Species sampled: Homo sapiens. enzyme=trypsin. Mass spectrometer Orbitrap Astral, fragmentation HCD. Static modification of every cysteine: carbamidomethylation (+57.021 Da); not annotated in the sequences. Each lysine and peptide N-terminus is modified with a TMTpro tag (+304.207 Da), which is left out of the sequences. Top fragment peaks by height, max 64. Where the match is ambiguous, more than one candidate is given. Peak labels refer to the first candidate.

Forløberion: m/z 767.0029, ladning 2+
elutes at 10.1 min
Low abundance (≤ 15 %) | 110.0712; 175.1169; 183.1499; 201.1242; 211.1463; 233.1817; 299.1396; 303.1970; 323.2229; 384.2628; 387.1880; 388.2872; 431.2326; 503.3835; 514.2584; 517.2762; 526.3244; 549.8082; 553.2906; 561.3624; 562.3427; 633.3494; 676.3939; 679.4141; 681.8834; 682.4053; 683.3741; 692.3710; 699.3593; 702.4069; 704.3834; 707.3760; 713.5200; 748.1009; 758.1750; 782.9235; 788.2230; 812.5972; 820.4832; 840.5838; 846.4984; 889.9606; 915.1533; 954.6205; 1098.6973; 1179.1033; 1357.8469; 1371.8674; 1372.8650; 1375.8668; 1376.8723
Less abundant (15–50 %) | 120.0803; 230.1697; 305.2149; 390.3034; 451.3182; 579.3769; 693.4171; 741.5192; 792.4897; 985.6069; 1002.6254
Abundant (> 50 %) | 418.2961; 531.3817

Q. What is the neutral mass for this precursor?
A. Multiplying (m/z − 1.00728) by 2 gives a neutral mass of 1531.991 Da.

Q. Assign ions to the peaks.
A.
451.3182  y1+ +K
579.3769  y2+ +Q
693.4171  y3+ +N
792.4897  y4+ +V
1002.6254  y6+ +PL
418.2961  b1+ +L
531.3817  b2+ +L
741.5192  b4+ +PL
840.5838  b5+ +V
954.6205  b6+ +N
561.3624  y2-H2O+
562.3427  y2-NH3+
676.3939  y3-NH3+
985.6069  y6-NH3+
390.3034  a1+
503.3835  a2+
713.5200  a4+
305.2149  whole tag

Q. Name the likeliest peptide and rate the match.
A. LLPLVNQK
Conf.: 99%

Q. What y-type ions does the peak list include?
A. y1, y2, y3, y4 and y6.

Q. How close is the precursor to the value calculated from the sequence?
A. The theoretical m/z is 767.0046, which gives an error of -2.2 ppm.

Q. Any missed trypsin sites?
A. None present.

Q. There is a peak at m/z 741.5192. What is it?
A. m/z 741.5192 is b4+: the first 4 residues (LLPL), charge 1+.